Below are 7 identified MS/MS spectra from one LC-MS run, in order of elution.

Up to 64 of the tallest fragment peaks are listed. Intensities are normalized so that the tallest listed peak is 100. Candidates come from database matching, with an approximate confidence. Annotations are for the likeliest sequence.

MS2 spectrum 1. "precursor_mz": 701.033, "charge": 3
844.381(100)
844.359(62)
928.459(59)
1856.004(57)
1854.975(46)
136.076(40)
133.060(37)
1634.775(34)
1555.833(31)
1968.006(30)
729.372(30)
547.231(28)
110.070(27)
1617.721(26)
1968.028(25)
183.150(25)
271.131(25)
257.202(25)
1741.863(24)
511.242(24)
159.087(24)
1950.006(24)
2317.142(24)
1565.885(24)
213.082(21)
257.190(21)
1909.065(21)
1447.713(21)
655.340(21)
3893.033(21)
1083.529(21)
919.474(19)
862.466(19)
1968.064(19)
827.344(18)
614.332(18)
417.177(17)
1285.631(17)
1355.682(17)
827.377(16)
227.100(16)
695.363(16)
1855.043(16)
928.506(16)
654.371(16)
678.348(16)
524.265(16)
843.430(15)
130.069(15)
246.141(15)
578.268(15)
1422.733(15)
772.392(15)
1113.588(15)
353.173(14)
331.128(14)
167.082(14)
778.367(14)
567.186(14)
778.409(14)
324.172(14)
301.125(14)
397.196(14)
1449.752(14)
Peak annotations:
133.060 y1 +N
246.141 y2 +L
655.340 b5
1113.588 b9
1355.682 b11 +LE
678.348 b11^2+
1555.833 b13 +LS
778.409 b13^2+
1741.863 b14 +W
928.459 b15^2+ +N
729.372 y6-NH3
524.265 b4-H2O
862.466 b14-H2O^2+
919.474 b15-H2O^2+
695.363 parent-NH3^3+
331.128 internal SQD
Sequences that fit:
1) EQQRLKSQDLELSWNLN - 90%
Chemical formula: C90H145N27O31
Intensity explained: 24%
Bonds covered: 7 of 16
Organism: Homo sapiens

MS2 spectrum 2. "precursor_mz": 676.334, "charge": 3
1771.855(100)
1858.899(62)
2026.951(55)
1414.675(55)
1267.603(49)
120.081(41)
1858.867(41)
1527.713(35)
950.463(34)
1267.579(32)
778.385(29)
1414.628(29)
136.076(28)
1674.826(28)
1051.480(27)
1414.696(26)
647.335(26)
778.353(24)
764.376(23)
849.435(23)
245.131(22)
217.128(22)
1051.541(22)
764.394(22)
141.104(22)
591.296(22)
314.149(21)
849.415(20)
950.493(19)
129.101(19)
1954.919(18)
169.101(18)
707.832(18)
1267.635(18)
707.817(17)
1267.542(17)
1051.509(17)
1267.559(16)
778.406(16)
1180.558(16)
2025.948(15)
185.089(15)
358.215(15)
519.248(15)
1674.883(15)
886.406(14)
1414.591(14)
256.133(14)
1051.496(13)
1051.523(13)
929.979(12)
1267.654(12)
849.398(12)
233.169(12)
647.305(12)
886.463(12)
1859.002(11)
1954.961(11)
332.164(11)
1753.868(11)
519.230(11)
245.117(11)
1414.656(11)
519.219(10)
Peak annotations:
519.230 y5
647.335 y6 +K
778.385 y7 +M
849.415 y8 +A
950.463 y9 +T
1051.496 y10 +T
1180.558 y11 +E
1267.579 y12 +S
1414.656 y13 +F
707.832 y13^2+
1527.713 y14 +L
764.376 y14^2+
1674.826 y15 +F
1771.855 y16 +P
886.406 y16^2+
591.296 y16^3+
1858.867 y17 +S
929.979 y17^2+
169.101 b2 +AP
256.133 b3 +S
1753.868 y16-H2O
141.104 a2
314.149 internal SPF-H2O
332.164 internal SPF
358.215 internal PFL
120.081 imm F
Sequences that fit:
1) APSPFLFSETTAMKCRSPG - 99%
Chemical formula: C89H139N23O27S2
Intensity explained: 44%
Bonds covered: 13 of 18
Organism: Homo sapiens

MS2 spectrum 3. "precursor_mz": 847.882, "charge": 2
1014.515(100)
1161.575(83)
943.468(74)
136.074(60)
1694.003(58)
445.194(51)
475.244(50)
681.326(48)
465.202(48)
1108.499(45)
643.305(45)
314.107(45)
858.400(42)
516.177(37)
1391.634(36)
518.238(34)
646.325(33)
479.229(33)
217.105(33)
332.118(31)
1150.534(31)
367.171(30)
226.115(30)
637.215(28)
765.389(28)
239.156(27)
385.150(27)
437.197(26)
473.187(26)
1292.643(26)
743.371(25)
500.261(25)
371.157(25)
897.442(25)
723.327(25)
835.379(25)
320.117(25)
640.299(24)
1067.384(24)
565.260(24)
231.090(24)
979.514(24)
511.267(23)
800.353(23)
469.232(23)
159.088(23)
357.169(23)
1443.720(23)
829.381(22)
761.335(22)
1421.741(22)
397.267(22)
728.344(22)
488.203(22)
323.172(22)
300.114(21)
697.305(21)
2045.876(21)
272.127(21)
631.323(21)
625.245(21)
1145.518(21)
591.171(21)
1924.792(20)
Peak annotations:
743.371 y6
943.468 y8 +AE
1014.515 y9 +A
1161.575 y10 +F
1292.643 y11 +M
332.118 b3 +ESD
1108.499 b10
1391.634 b13 +APD
314.107 b3-H2O
385.150 b4-H2O
516.177 b5-H2O
272.127 internal AAE
Sequences that fit:
1) ESDAMFAAERAPDWV - 99%
Chemical formula: C74H107N19O25S
Intensity explained: 27%
Bonds covered: 8 of 14
Organism: Homo sapiens

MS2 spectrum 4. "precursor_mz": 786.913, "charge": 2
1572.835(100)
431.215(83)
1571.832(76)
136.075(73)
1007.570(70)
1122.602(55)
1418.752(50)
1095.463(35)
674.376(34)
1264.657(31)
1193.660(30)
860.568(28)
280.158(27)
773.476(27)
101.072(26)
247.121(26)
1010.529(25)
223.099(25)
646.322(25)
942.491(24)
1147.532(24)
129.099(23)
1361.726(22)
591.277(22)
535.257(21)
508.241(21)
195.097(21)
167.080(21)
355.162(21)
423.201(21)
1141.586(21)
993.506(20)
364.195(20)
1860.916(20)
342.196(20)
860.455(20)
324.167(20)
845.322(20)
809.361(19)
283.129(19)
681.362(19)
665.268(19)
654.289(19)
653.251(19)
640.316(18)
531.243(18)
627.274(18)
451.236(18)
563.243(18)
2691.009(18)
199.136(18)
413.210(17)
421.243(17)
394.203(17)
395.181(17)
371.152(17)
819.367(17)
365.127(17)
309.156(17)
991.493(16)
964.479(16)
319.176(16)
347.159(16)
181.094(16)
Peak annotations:
674.376 y6
773.476 y7 +V
860.455 y8 +S
1007.570 y9 +F
1122.602 y10 +D
1193.660 y11 +A
1264.657 y12 +A
1361.726 y13 +P
681.362 y13^2+
1418.752 y14 +G
309.156 b4
451.236 b6 +AA
1572.835 parent
355.162 internal PAAD
Sequences that fit:
1) GPGPAADFSVSVERAL - 99%
Chemical formula: C69H109N19O23
Intensity explained: 30%
Bonds covered: 9 of 15
Organism: Homo sapiens

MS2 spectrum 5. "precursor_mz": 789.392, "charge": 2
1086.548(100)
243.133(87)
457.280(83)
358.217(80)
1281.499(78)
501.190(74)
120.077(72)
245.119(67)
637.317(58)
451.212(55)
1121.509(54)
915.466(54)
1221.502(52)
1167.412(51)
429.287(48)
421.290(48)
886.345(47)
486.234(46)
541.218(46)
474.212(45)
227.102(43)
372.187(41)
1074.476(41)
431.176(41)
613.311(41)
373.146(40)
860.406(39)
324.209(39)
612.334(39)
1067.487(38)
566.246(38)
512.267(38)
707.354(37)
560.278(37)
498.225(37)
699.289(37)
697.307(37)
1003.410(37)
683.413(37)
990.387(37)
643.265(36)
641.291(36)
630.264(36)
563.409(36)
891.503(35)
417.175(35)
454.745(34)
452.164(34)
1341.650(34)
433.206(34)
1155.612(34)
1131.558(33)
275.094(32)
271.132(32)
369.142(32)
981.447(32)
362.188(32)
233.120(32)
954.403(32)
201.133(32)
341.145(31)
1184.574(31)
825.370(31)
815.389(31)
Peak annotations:
1121.509 y12
245.119 b2 +FP
358.217 b3 +L
457.280 b4 +V
1086.548 b11
243.133 y2-H2O
474.212 y5-H2O
1155.612 b12-H2O
120.077 a1
429.287 a4
Sequences that fit:
1) FPLVPESSSAASSGEL - 90%
Chemical formula: C69H108N16O26
Intensity explained: 24%
Bonds covered: 4 of 15
Organism: Homo sapiens

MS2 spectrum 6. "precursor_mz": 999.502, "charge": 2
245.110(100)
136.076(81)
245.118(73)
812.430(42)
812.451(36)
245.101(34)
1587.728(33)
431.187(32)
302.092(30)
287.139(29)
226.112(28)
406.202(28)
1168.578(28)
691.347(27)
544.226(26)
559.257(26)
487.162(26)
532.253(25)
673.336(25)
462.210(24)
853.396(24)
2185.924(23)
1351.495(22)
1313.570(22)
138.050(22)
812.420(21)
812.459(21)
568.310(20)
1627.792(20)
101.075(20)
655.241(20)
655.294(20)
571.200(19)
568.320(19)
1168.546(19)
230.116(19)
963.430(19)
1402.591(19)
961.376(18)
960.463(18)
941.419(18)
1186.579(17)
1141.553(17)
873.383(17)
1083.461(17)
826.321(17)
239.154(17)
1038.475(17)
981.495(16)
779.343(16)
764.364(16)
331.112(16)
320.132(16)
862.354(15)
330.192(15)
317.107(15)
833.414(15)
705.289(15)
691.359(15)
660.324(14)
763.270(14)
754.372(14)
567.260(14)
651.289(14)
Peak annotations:
245.110 y2 +PE
812.420 y7
941.419 y8 +E
1038.475 y9 +P
406.202 b5
691.347 b8 +GDL
960.463 b11 +PAT
1186.579 b13 +PE
673.336 b8-H2O
1168.578 b13-H2O
568.310 internal PPYPI
136.076 imm Y
Sequences that fit:
1) GPPGPGDLPATPEPPYPIPE - 90%
Chemical formula: C93H136N20O29
Intensity explained: 26%
Bonds covered: 6 of 19
Organism: Homo sapiens

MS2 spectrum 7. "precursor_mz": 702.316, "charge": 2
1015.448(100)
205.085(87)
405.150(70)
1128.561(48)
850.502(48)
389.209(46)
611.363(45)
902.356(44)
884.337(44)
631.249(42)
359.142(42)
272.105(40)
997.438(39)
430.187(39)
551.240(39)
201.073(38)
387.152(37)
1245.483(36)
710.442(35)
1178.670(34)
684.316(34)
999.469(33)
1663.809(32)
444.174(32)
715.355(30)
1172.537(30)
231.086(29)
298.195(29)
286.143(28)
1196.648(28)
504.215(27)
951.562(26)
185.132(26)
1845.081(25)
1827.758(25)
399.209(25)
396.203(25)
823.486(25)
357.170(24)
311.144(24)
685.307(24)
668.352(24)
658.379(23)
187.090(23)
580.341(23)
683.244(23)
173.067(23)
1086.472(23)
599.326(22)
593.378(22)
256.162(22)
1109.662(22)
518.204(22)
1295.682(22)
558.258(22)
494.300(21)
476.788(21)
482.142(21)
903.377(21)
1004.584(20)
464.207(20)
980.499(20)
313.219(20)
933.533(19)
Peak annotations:
205.085 y2 +AD
389.209 y4 +LA
286.143 b3 +GDL
902.356 b9
1015.448 b10 +I
884.337 b9-H2O
997.438 b10-H2O
Sequences that fit:
1) GDLDDDAEAILAAD - 90%
Chemical formula: C57H90N14O27
Intensity explained: 19%
Bonds covered: 4 of 13
Organism: Homo sapiens

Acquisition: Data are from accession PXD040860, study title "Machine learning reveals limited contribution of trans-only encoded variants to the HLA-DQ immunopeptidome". Source species: Homo sapiens. Peptides analyzed as is, no protease digest. Acquisition was done on TripleTOF 5600.